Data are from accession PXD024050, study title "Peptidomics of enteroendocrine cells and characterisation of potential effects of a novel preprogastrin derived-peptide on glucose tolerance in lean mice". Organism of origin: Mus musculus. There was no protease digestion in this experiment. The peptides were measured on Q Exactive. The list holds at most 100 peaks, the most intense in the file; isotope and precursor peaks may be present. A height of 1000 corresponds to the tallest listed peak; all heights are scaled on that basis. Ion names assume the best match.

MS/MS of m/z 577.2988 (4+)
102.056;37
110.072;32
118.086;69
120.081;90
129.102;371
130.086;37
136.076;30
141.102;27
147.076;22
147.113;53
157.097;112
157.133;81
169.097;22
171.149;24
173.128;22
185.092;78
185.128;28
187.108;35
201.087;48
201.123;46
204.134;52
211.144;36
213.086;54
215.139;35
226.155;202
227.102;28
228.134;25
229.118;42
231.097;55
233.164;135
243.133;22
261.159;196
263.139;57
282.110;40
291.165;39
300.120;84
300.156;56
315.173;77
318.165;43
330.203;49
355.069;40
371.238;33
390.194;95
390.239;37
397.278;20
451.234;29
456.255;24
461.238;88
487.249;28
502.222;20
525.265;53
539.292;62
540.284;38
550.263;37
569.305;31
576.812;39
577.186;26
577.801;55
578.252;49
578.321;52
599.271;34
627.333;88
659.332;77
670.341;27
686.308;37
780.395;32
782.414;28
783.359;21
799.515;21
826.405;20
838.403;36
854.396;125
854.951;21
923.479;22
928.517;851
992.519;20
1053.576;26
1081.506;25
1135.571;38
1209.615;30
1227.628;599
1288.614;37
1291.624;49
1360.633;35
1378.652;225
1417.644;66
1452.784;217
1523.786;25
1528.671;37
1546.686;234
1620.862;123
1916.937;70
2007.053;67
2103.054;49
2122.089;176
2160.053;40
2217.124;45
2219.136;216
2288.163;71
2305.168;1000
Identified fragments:
* 147.113 = y1 +K
* 204.134 = y2 +G
* 291.165 = y3 +S
* 390.239 = y4 +V
* 659.332 = y7 +PGD
* 928.517 = y9 +LR
* 1227.628 = y12 +PSD
* 1452.784 = y14 +PK
* 1620.862 = y16 +PA
* 2007.053 = y20
* 2122.089 = y21 +D
* 2219.136 = y22 +P
* 185.092 = b2 +SP
* 300.120 = b3 +D
* 599.271 = b6 +GNK
* 686.308 = b7 +S
* 783.359 = b8 +P
* 854.396 = b9 +A
* 540.284 = b11(2+) +PK
* 1378.652 = b14 +PSD
* 1916.937 = b19
* 2103.054 = b21 +VS
* 2160.053 = b22 +G
* 129.102 = y1-H2O
* 130.086 = y1-NH3
* 187.108 = y2-NH3
* 487.249 = y5-H2O
* 456.255 = y9-NH3(2+)
* 1209.615 = y12-H2O
* 282.110 = b3-H2O
* 1360.633 = b14-H2O
* 157.097 = a2
* 826.405 = a9
* 141.102 = internal PA-CO
* 169.097 = internal PA
* 201.123 = internal DL-CO
* 213.086 = internal PD
* 226.155 = internal PK
* 229.118 = internal DL
* 525.265 = internal PKPSD
* 569.305 = internal PSDLR
Proposed peptide: SPDGNKSPAPKPSDLRPGDVSGK - almost certain
PTMs: none; Theoretical neutral mass: 2305.1662 Da; Precursor mass error: -0.1 ppm; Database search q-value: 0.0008; From protein: Caldesmon 1 (Cald1, E9QA15); Residues: 728-750; Neutral mass: 2305.166 Da; Order not shown by the fragments: G4-K6, P10-K11, P12-D14, L15-R16, P17-D19